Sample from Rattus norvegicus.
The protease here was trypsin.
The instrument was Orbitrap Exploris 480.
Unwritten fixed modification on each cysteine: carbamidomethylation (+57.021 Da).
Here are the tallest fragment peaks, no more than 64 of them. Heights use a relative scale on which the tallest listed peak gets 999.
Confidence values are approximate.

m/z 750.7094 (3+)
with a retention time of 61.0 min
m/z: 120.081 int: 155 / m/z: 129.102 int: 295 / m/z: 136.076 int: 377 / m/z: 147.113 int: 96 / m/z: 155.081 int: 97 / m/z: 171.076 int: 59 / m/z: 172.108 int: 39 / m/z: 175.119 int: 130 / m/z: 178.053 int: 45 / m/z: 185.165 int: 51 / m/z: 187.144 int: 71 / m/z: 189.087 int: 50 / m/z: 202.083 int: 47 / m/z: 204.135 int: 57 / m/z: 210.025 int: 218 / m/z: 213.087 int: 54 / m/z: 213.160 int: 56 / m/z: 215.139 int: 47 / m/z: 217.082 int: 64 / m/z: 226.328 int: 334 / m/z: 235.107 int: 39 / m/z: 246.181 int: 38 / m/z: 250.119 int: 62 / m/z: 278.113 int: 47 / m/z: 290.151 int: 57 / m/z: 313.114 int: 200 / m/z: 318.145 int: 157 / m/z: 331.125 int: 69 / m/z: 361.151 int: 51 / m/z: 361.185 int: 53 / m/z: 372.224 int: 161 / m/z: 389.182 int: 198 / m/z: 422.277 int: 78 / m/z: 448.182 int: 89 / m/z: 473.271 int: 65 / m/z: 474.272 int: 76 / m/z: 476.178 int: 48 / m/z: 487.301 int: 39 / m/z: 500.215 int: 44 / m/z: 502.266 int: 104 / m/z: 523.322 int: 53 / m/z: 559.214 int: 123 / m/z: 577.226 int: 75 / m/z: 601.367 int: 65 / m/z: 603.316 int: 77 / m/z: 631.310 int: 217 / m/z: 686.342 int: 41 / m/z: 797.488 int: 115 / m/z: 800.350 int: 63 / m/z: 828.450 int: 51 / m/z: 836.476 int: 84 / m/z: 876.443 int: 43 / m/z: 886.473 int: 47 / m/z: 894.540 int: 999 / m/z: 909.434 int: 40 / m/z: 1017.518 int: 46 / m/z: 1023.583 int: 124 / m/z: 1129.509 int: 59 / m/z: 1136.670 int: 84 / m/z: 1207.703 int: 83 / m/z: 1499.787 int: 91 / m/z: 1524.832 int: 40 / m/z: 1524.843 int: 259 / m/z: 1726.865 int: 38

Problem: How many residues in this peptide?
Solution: Residues: 21.

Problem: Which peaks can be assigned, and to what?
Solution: 147.113 y_1 | 204.135 y_2 | 372.224 y_4 | 473.271 y_5 | 601.367 y_6 | 797.488 y_8 | 894.540 y_9 | 1023.583 y_10 | 1136.670 y_11 | 1207.703 y_12 | 1524.843 y_15 | 828.450 y_16(2+) | 1017.518 y_19(2+) | 217.082 b_2 | 331.125 b_3 | 129.102 y_1-H2O | 313.114 b_3-H2O | 476.178 b_4-H2O | 577.226 b_5-H2O | 189.087 a_2 | 155.081 internal-PG | 202.083 internal-SN | 235.107 internal-YA | 250.119 internal-NY-CO | 278.113 internal-NY | 318.145 internal-PGY | 389.182 internal-PGYA | 422.277 internal-PPVK | 502.266 internal-PGYAL | 523.322 internal-PPVKT | 631.310 internal-PGYALE | 136.076 Y immonium

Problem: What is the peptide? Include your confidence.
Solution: {"ESNYTMPGYALEPPVKTPAGK": "99%"}

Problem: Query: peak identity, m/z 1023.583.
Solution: Assignment for m/z 1023.583: y_10, i.e. the last 10 residues (EPPVKTPAGK), charge 1+.

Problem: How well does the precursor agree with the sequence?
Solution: Error +1.1 ppm vs. calculated m/z 750.7085.

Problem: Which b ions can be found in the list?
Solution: b2 and b3.